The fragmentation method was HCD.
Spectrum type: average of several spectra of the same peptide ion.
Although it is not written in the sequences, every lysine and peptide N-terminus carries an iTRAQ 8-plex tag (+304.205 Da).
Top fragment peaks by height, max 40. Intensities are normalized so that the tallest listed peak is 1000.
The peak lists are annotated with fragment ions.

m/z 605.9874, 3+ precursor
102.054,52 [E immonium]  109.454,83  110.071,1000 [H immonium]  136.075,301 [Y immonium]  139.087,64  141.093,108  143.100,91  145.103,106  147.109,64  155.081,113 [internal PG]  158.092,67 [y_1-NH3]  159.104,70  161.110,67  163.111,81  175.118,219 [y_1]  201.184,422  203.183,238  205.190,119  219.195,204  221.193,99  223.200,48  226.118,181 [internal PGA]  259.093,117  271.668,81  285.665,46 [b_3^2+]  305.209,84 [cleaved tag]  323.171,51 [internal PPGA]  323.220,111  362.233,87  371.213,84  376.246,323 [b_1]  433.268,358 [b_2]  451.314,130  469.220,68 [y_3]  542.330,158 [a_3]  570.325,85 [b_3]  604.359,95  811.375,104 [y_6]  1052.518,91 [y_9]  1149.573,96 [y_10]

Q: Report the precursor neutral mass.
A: In daltons, 1814.940, from (m/z − 1.00728) × 3.

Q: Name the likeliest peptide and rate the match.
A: AGHPPGAINVEMYR
Estimated probability: 0.99
Lower-ranked matches: none

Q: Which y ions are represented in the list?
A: y1, y3, y6, y9 and y10.

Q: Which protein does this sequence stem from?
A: Rhodanese-like domain-containing protein 14, chloroplastic (At4g27700, Q94A65), residues 104 to 117.

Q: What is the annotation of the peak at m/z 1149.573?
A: Identity of m/z 1149.573: y_10 - the last 10 residues (PGAINVEMYR), charge 1+.